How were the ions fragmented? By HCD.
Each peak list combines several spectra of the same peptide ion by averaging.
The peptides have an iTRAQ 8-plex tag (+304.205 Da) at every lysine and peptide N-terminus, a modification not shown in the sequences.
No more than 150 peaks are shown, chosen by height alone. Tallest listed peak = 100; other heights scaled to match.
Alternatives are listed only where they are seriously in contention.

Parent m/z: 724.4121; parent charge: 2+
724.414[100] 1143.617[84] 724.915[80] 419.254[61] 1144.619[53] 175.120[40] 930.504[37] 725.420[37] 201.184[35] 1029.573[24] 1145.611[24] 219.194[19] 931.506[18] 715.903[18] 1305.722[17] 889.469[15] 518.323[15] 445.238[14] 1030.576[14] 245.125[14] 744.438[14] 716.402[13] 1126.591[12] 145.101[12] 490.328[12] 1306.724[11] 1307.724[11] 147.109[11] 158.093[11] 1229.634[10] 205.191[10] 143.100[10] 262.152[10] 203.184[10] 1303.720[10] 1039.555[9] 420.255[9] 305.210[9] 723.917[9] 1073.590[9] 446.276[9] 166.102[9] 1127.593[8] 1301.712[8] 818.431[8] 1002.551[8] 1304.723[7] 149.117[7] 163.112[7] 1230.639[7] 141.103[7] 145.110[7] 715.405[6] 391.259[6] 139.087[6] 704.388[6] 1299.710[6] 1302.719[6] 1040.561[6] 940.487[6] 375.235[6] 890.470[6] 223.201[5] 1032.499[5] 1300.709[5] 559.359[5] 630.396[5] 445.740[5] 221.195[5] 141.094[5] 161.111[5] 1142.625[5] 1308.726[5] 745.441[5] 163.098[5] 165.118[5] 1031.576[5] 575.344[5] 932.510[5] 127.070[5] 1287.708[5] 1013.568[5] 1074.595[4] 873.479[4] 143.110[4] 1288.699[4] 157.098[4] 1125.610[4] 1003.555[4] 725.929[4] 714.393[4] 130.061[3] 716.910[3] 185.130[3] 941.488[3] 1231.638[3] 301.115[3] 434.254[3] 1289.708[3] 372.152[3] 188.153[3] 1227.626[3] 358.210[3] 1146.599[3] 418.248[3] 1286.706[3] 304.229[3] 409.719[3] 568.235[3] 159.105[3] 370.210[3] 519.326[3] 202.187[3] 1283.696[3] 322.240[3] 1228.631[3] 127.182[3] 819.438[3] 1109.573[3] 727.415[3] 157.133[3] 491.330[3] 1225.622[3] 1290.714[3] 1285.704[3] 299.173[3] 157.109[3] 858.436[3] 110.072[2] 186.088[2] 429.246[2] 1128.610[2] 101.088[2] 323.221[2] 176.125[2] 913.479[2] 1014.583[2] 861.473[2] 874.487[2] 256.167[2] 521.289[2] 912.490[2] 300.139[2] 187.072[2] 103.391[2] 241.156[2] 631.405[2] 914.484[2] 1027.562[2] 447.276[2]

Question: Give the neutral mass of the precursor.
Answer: That works out to 1446.810 Da: (m/z − 1.00728) × 2.

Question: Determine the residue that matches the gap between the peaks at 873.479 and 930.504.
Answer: Between the peaks lies a gap of 57.025, matching glycine (G), for which the residue mass is 57.021.

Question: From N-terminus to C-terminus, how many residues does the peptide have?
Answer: 11 residues long.

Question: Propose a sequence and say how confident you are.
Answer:
  NVGENALAISR 0.99

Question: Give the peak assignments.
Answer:
int. VG 157.10
y(1)-H2O 157.11
int. AL-CO 157.13
y(1)-NH3 158.09
y(1) 175.12
y(1) iso1 176.13
int. AL 185.13
int. NA 186.09
int. GE 187.07
y(2)-NH3 245.13
int. ALA 256.17
y(2) 262.15
int. NAL 299.17
int. GEN 301.12
intact tag 305.21
y(3)-NH3 358.21
int. NALA 370.21
int. GENA 372.15
y(3) 375.24
a(1) 391.26
b(1) 419.25
b(1) iso1 420.26
y(4)-NH3 429.25
y(4) 446.28
y(4) iso1 447.28
a(2) 490.33
a(2) iso1 491.33
b(2) 518.32
b(2) iso1 519.33
y(5) 559.36
b(3) 575.34
y(6) 630.40
y(6) iso1 631.41
b(4) 704.39
prec-H2O²⁺ 715.41
prec-NH3²⁺ 715.90
prec-NH3²⁺ iso1 716.40
prec-NH3²⁺ iso2 716.91
prec²⁺ 724.41
prec²⁺ iso1 724.92
prec²⁺ iso2 725.42
prec²⁺ iso3 725.93
y(7)-NH3 727.42
y(7) 744.44
y(7) iso1 745.44
b(5) 818.43
b(5) iso1 819.44
a(6) 861.47
y(8) 873.48
y(8) iso1 874.49
b(6) 889.47
b(6) iso1 890.47
y(9)-H2O 912.49
y(9)-NH3 913.48
y(9)-NH3 iso1 914.48
y(9) 930.50
y(9) iso1 931.51
y(9) iso2 932.51
b(7) 1002.55
b(7) iso1 1003.56
y(10) 1029.57
y(10) iso1 1030.58
y(10) iso2 1031.58
b(8) 1073.59
b(8) iso1 1074.60

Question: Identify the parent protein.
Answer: Bifunctional protein GlmU (glmU, P0ACC7), residues 430 to 440.

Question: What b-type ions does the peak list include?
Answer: b1, b2, b3, b4, b5, b6, b7 and b8.